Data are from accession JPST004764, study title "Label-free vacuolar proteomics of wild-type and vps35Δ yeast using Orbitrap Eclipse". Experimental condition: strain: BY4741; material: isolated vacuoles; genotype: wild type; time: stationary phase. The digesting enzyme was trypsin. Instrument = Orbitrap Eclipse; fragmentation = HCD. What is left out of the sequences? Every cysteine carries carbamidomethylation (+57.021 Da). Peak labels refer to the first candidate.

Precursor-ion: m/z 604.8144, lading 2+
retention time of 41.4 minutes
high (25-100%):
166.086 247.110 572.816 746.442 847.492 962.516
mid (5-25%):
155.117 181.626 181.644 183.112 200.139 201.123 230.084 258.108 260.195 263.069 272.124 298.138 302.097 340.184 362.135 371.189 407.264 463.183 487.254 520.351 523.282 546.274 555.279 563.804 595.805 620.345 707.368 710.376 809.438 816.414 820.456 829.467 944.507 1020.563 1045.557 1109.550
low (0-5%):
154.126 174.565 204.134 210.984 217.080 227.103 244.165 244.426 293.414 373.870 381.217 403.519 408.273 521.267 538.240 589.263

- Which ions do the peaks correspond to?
  183.112 is b2-CH4SO | 217.080 is internal DT | 227.103 is internal PE | 247.110 is b2 | 260.195 is y2 | 263.069 is internal M[+15.9949]D | 298.138 is b3-CH4SO | 340.184 is internal PEL | 362.135 is b3 | 407.264 is y3 | 463.183 is b4 | 487.254 is internal PELF | 520.351 is y4 | 523.282 is y9-CH4SO++ | 546.274 is y9-H2O++ | 555.279 is y9++ | 572.816 is precursor-CH4SO++ | 595.805 is precursor-H2O++ | 746.442 is y6 | 847.492 is y7 | 944.507 is y8-H2O | 962.516 is y8 | 1045.557 is y9-CH4SO | 1109.550 is y9

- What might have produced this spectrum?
  VM[+15.9949]DTPELFLK - firm
Probably mixed in: STSLISVSTWK (2+, m/z 604.83): 521.267 is y4 | 707.368 is y6 | 820.456 is y7 | 1020.563 is y9